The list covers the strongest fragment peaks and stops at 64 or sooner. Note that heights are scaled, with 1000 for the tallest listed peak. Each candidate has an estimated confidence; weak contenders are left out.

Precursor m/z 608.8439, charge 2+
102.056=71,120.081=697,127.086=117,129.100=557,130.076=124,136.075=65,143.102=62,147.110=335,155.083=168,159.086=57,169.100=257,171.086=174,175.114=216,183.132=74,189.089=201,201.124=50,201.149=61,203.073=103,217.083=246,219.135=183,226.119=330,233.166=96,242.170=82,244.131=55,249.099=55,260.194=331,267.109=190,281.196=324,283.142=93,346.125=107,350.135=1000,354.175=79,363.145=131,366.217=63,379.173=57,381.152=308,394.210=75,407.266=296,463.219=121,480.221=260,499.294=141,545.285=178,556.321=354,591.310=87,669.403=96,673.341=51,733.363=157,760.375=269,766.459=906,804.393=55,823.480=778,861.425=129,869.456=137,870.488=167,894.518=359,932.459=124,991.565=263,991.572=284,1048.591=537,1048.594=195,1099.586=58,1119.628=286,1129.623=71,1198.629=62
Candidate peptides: {"PAGPAGPIGPVGAR": "high"}
Modifications: none
Elemental formula: C54H89N17O15
Calculated mass: 1215.6724 Da
Precursor mass error: +0.7 ppm
Intensity explained: 33%
Bond coverage: 9 of 13
Specificity: one end was not made by the enzyme
Ions assigned: 766.459: y(8); 823.480: y(9); 1048.591: y(12); 894.518: y(10); 556.321: y(6); 226.119: b(3); 1119.628: y(13); 991.572: y(11); 169.100: b(2); 499.294: y(5); 669.403: y(7); 283.142: internal GPAG; 394.210: b(5); 366.217: a(5)

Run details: Enzyme: trypsin.